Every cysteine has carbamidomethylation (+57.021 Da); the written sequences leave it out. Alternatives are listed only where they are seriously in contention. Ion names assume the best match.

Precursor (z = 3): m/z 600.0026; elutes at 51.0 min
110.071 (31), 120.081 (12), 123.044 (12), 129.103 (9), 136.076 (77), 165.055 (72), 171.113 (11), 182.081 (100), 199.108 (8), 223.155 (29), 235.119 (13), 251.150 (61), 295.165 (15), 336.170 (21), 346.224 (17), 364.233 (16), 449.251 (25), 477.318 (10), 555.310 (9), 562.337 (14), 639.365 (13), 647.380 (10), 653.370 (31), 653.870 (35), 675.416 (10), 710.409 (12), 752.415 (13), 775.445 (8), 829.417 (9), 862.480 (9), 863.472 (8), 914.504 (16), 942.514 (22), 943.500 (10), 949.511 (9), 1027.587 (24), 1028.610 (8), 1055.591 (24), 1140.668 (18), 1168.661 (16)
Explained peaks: y(1) at 182.081, y(2) at 295.165, y(5) at 647.380, y(6) at 775.445, y(7) at 862.480, y(8) at 949.511, b(2) at 199.108, b(3) at 336.170, b(4) at 449.251, b(5) at 562.337, b(6) at 675.416, b(14)(2+) at 752.415, a(2) at 171.113, internal HL-CO at 223.155, internal PH at 235.119, internal HL at 251.150, internal HLI at 364.233, internal HLIL at 477.318, immonium H at 110.071, immonium Y at 136.076
Candidate: TPHLILSSSSQRPVIY
Estimated confidence: 99%
Mods: none | Precursor error: +4.2 ppm | Share of listed intensity explained: 56% | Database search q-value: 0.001 | Cleavage: one end was not made by the enzyme | Order taken from the database: T1-P2, R12-V14

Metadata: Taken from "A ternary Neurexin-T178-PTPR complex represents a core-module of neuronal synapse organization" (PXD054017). Species in the dataset: Mus musculus and Rattus norvegicus. Enzyme used for proteolysis: trypsin.